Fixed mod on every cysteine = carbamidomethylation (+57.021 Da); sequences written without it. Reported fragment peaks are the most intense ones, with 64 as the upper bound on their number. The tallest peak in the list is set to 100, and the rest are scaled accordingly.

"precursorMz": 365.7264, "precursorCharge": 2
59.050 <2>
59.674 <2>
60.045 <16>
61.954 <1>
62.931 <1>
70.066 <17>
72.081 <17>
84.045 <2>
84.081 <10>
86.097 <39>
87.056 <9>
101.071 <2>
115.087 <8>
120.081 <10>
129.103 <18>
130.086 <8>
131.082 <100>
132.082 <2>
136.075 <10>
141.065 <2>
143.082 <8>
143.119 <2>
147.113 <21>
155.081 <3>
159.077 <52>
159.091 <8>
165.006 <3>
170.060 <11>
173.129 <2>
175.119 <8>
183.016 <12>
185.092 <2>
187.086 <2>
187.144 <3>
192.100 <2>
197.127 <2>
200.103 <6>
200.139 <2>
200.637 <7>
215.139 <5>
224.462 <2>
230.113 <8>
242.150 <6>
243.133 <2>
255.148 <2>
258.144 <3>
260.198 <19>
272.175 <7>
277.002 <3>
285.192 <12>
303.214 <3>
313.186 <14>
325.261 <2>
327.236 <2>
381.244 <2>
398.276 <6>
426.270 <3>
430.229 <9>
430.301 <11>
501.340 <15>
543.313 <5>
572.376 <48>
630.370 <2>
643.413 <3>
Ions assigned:
a1	60.045
imm(K-17)	84.081
imm(L/I)	86.097
int. AA-28	115.087
y1-18	129.103
y1-17	130.086
a2	131.082
b2-18	141.065
int. AA	143.082
y1	147.113
b2	159.077
int. AAG	200.103
b3	230.113
int. AGL	242.150
y2	260.198
int. AAGL	313.186
y4	430.301
y5	501.340
y6	572.376
y7	643.413
Suggested sequence: SAAAGLLK (firm)
Formula: C32H59N9O10 | Bonds covered: 6 of 7 | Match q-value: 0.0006 | Observed mass: 729.438 Da | Order taken from the database: G5-L6

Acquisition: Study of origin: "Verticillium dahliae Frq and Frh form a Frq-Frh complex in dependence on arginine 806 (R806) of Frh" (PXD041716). Sample from Verticillium dahliae JR2. Sample conditions: strain: JR2; material: mycelium; medium: simulated xylem medium; time: 2 days; extract: GFP pull-down eluate. Protease for the digest: trypsin. The data come from Q Exactive HF. Processing: isotope clusters collapsed and converted to charge 1; other peaks left as measured.